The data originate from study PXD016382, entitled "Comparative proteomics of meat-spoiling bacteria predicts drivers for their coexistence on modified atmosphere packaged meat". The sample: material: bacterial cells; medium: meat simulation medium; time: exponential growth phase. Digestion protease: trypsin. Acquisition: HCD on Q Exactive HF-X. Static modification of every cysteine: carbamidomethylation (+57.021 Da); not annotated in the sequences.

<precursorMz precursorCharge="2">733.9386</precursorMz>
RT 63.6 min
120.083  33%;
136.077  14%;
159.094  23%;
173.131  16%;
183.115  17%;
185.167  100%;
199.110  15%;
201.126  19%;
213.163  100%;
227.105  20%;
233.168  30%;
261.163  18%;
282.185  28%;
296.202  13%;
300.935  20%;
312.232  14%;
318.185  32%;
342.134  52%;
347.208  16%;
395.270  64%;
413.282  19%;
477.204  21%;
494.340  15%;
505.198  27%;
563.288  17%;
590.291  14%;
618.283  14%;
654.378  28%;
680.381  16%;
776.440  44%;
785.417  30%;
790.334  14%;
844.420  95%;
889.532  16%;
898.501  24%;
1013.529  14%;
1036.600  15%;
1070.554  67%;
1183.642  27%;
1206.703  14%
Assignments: 776.440 = y7, 889.532 = y8 +L, 1036.600 = y9 +F, 1206.703 = y11 +GL, 261.163 = b2 +FL, 318.185 = b3 +G, 233.168 = a2, 120.083 = immonium F, 136.077 = immonium Y
Interpretation: FLGLFLPAYQAVK
Assignment confidence: 0.90
Monoisotopic mass: 1465.8333 Da; Error: +20.0 ppm; Bonds covered: 5 of 12; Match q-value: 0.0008; Protein's organism: Carnobacterium maltaromaticum; Order not fixed by the main ion series: F1-L2, P7-K13